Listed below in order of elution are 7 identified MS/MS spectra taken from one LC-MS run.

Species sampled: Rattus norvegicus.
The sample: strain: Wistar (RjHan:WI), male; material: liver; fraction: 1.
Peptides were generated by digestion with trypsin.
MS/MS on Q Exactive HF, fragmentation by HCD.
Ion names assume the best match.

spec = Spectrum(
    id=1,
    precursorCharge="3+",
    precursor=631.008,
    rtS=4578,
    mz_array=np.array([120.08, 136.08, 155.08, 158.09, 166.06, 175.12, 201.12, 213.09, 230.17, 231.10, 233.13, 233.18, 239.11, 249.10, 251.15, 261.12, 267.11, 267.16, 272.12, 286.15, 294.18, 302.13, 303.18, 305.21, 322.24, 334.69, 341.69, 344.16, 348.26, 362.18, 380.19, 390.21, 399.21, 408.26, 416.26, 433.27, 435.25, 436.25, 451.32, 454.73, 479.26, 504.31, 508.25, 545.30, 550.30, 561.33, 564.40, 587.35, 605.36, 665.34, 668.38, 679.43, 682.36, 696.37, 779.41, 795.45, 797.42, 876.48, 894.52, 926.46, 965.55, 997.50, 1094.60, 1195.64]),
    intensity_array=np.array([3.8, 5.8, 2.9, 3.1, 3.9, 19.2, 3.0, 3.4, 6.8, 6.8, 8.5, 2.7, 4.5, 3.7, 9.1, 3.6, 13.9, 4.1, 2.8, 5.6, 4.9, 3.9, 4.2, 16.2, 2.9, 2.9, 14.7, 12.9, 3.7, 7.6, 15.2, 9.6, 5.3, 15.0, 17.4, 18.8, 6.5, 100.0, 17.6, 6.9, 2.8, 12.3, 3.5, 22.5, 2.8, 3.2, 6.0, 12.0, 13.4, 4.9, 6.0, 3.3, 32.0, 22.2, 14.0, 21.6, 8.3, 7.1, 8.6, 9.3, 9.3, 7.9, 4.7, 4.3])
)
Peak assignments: 175.12 (y1 +R), 303.18 (y2 +Q), 416.26 (y3 +I), 545.30 (y4 +E), 682.36 (y5 +H), 341.69 (y5++), 795.45 (y6 +I), 894.52 (y7 +V), 965.55 (y8 +A), 1094.60 (y9 +E), 1195.64 (y10 +T), 436.25 (b1 +[TMTpro]-M), 696.37 (b3 +PY), 797.42 (b4 +T), 926.46 (b5 +E), 997.50 (b6 +A), 158.09 (y1-NH3), 286.15 (y2-NH3), 665.34 (y5-NH3), 779.41 (b4-H2O), 408.26 (a1), 668.38 (a3), 213.09 (int TE-H2O), 231.10 (int TE), 233.13 (int PY-CO), 239.11 (int HE-CO), 249.10 (int HE-H2O), 251.15 (int IH), 261.12 (int PY), 267.11 (int HE), 302.13 (int TEA), 362.18 (int IHE-H2O), 380.19 (int IHE), 479.26 (int VIHE), 508.25 (int HEIQ), 136.08 (immonium Y), 305.21 (whole tag)
Peptide call: [TMTpro]-MPYTEAVIHEIQR [99%]
Monoisotopic mass: 1889.9994 Da; Backbone bonds with an ion: 11 of 12; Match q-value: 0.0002; Measured neutral mass: 1890.002 Da

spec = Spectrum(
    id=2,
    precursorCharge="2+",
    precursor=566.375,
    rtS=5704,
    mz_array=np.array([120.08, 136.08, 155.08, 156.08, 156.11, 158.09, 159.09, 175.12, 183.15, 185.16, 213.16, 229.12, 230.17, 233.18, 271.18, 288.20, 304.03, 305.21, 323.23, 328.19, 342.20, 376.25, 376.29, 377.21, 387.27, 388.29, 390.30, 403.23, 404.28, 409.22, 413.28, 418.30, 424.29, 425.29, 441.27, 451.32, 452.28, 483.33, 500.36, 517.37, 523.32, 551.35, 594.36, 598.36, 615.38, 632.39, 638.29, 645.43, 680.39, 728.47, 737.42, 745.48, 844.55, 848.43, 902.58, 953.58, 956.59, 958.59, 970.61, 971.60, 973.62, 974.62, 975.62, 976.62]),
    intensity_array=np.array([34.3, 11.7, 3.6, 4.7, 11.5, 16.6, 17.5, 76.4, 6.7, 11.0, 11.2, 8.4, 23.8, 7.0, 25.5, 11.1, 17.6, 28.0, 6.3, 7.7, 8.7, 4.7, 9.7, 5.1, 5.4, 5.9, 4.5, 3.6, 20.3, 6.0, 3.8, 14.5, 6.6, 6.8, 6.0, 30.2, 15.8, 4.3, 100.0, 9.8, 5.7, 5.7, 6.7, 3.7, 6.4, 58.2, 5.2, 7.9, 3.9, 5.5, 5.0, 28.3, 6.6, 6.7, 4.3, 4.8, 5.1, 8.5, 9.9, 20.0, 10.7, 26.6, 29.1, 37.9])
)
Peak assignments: 175.12 (y1 +R), 288.20 (y2 +L), 387.27 (y3 +V), 500.36 (y4 +L), 615.38 (y5 +D), 728.47 (y6 +L), 404.28 (b1 +[TMTpro]-V), 517.37 (b2 +L), 632.39 (b3 +D), 745.48 (b4 +L), 844.55 (b5 +V), 158.09 (y1-NH3), 271.18 (y2-NH3), 483.33 (y4-NH3), 598.36 (y5-NH3), 376.29 (a1), 185.16 (int LV-CO), 213.16 (int LV), 229.12 (int LD), 328.19 (int DLV), 342.20 (int LDL), 441.27 (int LDLV), 305.21 (whole tag)
Peptide call: [TMTpro]-VLDLVLR [98%]
Monoisotopic mass: 1130.7348 Da; Backbone bonds with an ion: 6 of 6; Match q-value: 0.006; Measured neutral mass: 1130.735 Da

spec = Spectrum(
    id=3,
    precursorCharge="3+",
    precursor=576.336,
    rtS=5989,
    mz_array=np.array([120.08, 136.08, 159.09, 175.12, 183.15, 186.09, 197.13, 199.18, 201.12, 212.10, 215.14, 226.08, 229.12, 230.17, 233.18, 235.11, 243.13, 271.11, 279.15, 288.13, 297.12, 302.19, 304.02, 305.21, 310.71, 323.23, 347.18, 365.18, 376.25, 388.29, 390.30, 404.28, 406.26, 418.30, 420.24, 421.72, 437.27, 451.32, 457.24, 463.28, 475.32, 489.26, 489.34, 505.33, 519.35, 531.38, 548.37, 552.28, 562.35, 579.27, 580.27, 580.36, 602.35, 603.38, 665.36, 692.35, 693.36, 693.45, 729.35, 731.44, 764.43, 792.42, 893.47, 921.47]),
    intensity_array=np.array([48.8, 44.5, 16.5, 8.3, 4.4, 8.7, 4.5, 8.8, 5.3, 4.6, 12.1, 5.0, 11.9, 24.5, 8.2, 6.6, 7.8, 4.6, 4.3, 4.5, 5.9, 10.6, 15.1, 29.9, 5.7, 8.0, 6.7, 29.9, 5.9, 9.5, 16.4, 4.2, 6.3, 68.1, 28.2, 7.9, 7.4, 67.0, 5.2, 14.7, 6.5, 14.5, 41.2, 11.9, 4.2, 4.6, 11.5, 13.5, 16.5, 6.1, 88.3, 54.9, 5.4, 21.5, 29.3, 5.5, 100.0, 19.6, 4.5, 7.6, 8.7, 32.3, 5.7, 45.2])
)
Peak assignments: 451.32 (y1 +K[TMTpro]), 580.36 (y2 +E), 693.45 (y3 +L), 420.24 (b1 +[TMTpro]-D), 580.27 (b2 +C[Carbamidomethyl]), 693.36 (b3 +L), 792.42 (b4 +V), 921.47 (b5 +E), 562.35 (y2-H2O), 552.28 (a2), 665.36 (a3), 764.43 (a4), 893.47 (a5), 201.12 (int VE-CO), 215.14 (int EL-CO), 229.12 (int VE), 243.13 (int EL), 305.21 (whole tag)
Peptide call: [TMTpro]-DC[Carbamidomethyl]LVELLEK[TMTpro] [99%]
Monoisotopic mass: 1725.9832 Da; Backbone bonds with an ion: 8 of 8; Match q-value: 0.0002; Measured neutral mass: 1725.986 Da

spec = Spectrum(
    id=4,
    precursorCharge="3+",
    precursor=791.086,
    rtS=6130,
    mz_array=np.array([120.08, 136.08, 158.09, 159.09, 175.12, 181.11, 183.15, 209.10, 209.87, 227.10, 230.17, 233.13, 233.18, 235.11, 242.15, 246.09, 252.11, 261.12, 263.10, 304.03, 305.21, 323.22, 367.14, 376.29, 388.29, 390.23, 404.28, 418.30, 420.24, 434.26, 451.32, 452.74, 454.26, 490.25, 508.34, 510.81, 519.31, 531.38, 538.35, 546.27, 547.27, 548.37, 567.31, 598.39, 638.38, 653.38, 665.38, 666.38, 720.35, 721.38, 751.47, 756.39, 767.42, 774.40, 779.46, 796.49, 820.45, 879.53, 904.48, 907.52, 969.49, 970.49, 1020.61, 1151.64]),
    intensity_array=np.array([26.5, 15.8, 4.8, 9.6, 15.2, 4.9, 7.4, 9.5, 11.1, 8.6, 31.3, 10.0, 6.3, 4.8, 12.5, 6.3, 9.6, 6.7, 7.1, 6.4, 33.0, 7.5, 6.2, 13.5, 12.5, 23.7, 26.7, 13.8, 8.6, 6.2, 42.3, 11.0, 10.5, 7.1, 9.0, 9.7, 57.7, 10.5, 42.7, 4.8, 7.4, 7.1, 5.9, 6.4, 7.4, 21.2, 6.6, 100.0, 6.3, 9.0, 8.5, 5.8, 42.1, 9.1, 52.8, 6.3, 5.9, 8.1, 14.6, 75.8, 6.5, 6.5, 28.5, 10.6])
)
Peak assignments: 451.32 (y1 +K[TMTpro]), 538.35 (y2 +S), 653.38 (y3 +D), 767.42 (y4 +N), 904.48 (y5 +H), 452.74 (y5++), 404.28 (b1 +[TMTpro]-V), 519.31 (b2 +D), 666.38 (b3 +F), 779.46 (b4 +L), 907.52 (b5 +Q), 1020.61 (b6 +L), 1151.64 (b7 +M), 376.29 (a1), 638.38 (a3), 751.47 (a4), 879.53 (a5), 181.11 (int AH-CO), 209.10 (int AH), 235.11 (int DF-CO), 242.15 (int LQ), 246.09 (int MN), 252.11 (int HN), 263.10 (int DF), 367.14 (int HND), 120.08 (immonium F), 305.21 (whole tag)
Peptide call: [TMTpro]-VDFLQLMMNAHNDSK[TMTpro] [99%]
Monoisotopic mass: 2370.2321 Da; Backbone bonds with an ion: 12 of 14; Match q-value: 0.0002; Measured neutral mass: 2370.236 Da

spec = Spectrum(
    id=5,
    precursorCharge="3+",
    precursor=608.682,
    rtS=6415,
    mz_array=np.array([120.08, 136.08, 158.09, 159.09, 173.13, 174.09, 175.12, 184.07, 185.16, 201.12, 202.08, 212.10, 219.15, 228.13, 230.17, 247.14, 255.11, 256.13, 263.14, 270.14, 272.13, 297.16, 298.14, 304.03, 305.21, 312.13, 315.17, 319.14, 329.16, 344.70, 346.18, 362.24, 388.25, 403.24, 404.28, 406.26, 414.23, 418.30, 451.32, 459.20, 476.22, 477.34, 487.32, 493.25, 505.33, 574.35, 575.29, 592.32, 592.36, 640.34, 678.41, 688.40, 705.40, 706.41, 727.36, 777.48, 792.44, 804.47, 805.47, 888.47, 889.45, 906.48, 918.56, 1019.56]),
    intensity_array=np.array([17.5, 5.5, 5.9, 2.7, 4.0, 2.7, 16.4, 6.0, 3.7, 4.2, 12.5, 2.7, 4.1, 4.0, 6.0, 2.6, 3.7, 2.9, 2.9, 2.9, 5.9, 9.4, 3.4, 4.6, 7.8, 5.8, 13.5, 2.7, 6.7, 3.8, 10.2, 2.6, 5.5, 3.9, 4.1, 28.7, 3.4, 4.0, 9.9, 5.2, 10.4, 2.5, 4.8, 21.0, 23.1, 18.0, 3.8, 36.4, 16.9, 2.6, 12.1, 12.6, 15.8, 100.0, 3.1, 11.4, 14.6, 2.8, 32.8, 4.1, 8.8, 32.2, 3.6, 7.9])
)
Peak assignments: 175.12 (y1 +R), 346.18 (y3 +GN), 493.25 (y4 +F), 592.32 (y5 +V), 705.40 (y6 +I), 792.44 (y7 +S), 906.48 (y8 +N), 1019.56 (y9 +I), 406.26 (b1 +[TMTpro]-T), 505.33 (b2 +V), 592.36 (b3 +S), 706.41 (b4 +N), 805.47 (b5 +V), 918.56 (b6 +I), 158.09 (y1-NH3), 272.13 (y2-NH3), 329.16 (y3-NH3), 476.22 (y4-NH3), 575.29 (y5-NH3), 888.47 (y8-H2O), 889.45 (y8-NH3), 487.32 (b2-H2O), 574.35 (b3-H2O), 688.40 (b4-H2O), 477.34 (a2), 678.41 (a4), 777.48 (a5), 173.13 (int SI-CO), 174.09 (int SN-CO), 184.07 (int SN-H2O), 201.12 (int SI), 202.08 (int SN), 219.15 (int VF-CO), 228.13 (int IN), 247.14 (int VF), 297.16 (int INS-H2O), 315.17 (int INS), 319.14 (int FGN), 414.23 (int SNVI), 120.08 (immonium F), 305.21 (whole tag)
Peptide call: [TMTpro]-TVSNVINSIVFGNR [99%]
Monoisotopic mass: 1823.0226 Da; Backbone bonds with an ion: 12 of 13; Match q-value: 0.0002; Measured neutral mass: 1823.024 Da

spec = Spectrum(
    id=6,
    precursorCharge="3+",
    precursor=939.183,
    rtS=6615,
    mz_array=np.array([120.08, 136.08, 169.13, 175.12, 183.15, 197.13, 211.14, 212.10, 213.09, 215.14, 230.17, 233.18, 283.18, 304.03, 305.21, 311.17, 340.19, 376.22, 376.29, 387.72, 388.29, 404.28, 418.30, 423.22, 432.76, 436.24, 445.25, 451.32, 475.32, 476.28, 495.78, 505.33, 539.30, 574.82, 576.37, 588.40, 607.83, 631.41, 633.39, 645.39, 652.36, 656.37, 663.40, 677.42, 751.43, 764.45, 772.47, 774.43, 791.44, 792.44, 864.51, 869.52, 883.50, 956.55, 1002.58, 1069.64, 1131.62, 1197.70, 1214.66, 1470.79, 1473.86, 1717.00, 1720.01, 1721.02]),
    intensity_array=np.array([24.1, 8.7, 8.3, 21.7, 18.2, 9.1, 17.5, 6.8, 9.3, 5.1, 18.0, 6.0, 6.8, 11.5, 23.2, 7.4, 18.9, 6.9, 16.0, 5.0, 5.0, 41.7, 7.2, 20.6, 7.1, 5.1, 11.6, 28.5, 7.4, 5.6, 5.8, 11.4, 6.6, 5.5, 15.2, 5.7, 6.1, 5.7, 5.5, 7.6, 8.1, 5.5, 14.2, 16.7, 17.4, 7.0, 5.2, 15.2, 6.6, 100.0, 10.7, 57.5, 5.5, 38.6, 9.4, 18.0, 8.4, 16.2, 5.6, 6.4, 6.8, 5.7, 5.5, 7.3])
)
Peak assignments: 175.12 (y1 +R), 772.47 (y8), 869.52 (y9 +P), 956.55 (y10 +S), 1069.64 (y11 +L), 1197.70 (y13 +GA), 1470.79 (y16 +GSE), 404.28 (b1 +[TMTpro]-V), 505.33 (b2 +T), 576.37 (b3 +A), 663.40 (b4 +S), 792.44 (b5 +E), 1002.58 (b7 +PL), 1131.62 (b8 +E), 645.39 (b4-H2O), 774.43 (b5-H2O), 1214.66 (b9-H2O), 376.29 (a1), 764.45 (a5), 183.15 (int PL-CO), 197.13 (int TL-H2O), 211.14 (int PL), 212.10 (int PGG), 215.14 (int TL), 311.17 (int PGGV), 340.19 (int EPL), 305.21 (whole tag)
Peptide call: [TMTpro]-VTASEPLETLGSEGALSPGGVASLLR [99%]
Monoisotopic mass: 2814.5299 Da; Backbone bonds with an ion: 14 of 25; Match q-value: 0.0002; Measured neutral mass: 2814.527 Da

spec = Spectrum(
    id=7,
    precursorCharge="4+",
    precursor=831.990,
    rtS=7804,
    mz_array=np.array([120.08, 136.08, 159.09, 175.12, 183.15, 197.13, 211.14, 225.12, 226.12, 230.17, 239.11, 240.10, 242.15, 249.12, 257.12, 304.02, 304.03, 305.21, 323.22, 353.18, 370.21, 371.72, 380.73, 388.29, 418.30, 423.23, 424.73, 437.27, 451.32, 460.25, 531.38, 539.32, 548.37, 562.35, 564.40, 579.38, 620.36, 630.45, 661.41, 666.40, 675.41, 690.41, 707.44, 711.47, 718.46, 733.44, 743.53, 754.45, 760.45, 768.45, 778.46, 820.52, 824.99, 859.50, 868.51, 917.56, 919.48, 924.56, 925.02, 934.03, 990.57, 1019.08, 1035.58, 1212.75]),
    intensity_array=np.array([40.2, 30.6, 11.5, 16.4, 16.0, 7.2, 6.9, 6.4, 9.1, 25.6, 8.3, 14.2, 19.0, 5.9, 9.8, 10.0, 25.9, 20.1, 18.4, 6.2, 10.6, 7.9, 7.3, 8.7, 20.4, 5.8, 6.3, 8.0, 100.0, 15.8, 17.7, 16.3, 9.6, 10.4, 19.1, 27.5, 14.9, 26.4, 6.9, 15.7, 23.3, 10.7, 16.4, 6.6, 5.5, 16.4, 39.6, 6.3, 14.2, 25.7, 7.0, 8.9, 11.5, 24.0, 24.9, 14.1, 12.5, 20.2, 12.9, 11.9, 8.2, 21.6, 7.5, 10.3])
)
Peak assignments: 451.32 (y1 +K[TMTpro]), 579.38 (y2 +Q), 707.44 (y3 +Q), 820.52 (y4 +L), 418.30 (b1 +[TMTpro]-L), 531.38 (b2 +L), 630.45 (b3 +V), 743.53 (b4 +I), 1212.75 (b9), 675.41 (b10++ +H), 768.45 (b11++ +W), 824.99 (b12++ +L), 868.51 (b13++ +S), 934.03 (b14++ +M), 990.57 (b15++ +L), 1019.08 (b16++ +G), 562.35 (y2-NH3), 690.41 (y3-NH3), 666.40 (b10-H2O++), 859.50 (b13-H2O++), 925.02 (b14-H2O++), 183.15 (int IP-CO), 211.14 (int IP), 242.15 (int IQ), 257.12 (int QQ), 370.21 (int IQQ), 159.09 (immonium W), 305.21 (whole tag)
Peptide call: [TMTpro]-LLVIPIDGSHWLSMLGVIQQLQQK[TMTpro] [99%]
Monoisotopic mass: 3323.9289 Da; Backbone bonds with an ion: 16 of 23; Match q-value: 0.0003; Measured neutral mass: 3323.931 Da